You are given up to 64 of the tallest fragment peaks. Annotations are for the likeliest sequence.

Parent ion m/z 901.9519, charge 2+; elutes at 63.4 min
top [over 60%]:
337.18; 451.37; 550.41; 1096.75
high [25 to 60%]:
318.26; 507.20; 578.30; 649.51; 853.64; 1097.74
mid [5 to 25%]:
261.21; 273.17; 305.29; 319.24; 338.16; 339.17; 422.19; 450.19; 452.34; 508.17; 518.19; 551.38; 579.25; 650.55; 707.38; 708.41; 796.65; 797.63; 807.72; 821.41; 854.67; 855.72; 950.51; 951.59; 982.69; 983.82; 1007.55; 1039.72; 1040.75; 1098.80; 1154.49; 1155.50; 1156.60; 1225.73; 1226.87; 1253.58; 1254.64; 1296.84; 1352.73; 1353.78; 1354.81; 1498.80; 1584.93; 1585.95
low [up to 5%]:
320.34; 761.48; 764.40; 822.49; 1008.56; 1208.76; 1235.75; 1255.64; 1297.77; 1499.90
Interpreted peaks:
- 337.18: b2
- 451.37: y1
- 550.41: y2
- 1096.75: y8
- 853.64: y5
- 507.20: b4
- 649.51: y3
- 1097.74: y8 13C
- 578.30: b5
- 1353.78: y11
- 450.19: b3
- 1039.72: y7
- 707.38: b6
- 796.65: y4
- 1253.58: b12
- 1225.73: y9
- 854.67: y5 13C
- 1154.49: b11
- 1352.73: b13
- 1354.81: y11 13C
- 452.34: y1 13C
- 950.51: b9
- 982.69: y6
- 1040.75: y7 13C
- 508.17: b4 13C
- 1007.55: b10
- 1254.64: b12 13C
- 821.41: b8
- 1226.87: y9 13C
- 1155.50: b11 13C
- 650.55: y3 13C
- 551.38: y2 13C
- 708.41: b6 13C
- 797.63: y4 13C
- 983.82: y6 13C
- 807.72: y13 2+
- 422.19: a3
- 579.25: b5 13C
- 1296.84: y10
- 951.59: b9 13C
- 764.40: b7
- 1208.76: y9-NH3
- 822.49: b8 13C
- 1008.56: b10 13C
- 1297.77: y10 13C
Sequence: (ac)-M(ox)M(ox)LGAEGGEGFVVK(itraq8)
Assignment confidence: firm, 99%
Modified residues: acetylation on the N-terminus, oxidation on M1, oxidation on M2 and an iTRAQ 8-plex tag on K14; Molecular formula: C71[13C]7H127N18[15N]O25S2; Calculated mass: 1801.8897 Da; Precursor error: -0.3 ppm; Bond coverage: 13 of 13; Measured neutral mass: 1801.889 Da; Order taken from the database: none

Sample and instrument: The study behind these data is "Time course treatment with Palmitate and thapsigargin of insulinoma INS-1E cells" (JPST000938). The sample originates from Rattus rattus. Recorded for this sample: material: INS-1E insulinoma cells; strain: INS-1E. Peptides were generated by digestion with trypsin. Fragmentation by CID; spectra measured on LTQ Orbitrap Velos. The fragment scans are low resolution (about ±0.5 m/z).